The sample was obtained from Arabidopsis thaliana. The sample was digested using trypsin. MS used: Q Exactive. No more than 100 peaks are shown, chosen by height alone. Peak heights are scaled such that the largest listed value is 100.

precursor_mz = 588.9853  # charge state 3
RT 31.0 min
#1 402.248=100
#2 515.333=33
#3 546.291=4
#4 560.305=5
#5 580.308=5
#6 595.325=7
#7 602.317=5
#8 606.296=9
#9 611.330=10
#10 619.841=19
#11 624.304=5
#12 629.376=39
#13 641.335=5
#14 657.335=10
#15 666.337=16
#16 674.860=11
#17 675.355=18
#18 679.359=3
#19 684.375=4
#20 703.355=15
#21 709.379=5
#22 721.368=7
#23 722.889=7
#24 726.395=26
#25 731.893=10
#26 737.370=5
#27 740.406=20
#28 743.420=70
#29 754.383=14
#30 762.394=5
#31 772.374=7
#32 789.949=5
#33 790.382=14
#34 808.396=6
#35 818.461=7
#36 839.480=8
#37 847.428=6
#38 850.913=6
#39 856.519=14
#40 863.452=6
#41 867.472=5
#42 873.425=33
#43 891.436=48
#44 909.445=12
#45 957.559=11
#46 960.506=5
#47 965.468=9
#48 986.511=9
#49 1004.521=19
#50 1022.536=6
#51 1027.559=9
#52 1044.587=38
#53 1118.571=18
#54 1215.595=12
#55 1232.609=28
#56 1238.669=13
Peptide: EGVIQH[Carbamidomethyl]STINNLGIGR, 90%
Modified residues: carbamidomethylation on H6
Error: +3.5 ppm
Intensity explained: 75%
Bond coverage: 11 of 15
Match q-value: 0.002
Neutral mass: 1763.934 Da
Order not fixed by the main ion series: I4-Q5, G13-R16
Matched peaks:
y4	402.25
y5	515.33
y6	629.38
y7	743.42
y8	856.52
y9	957.56
y10	1044.59
y11	1238.67
y11++	619.84
y13++	740.41
y14++	789.95
y15++	818.46
b6	721.37
b7	808.40
b8	909.45
b9	1022.54
y7-NH3	726.40
y8-NH3	839.48
y10-NH3	1027.56
y11-NH3++	611.33
y12-H2O++	674.86
y12-NH3++	675.36
y13-NH3++	731.89
b6-H2O	703.36
b7-H2O	790.38
b8-H2O	891.44
b9-H2O	1004.52
b10-H2O	1118.57
b11-H2O	1232.61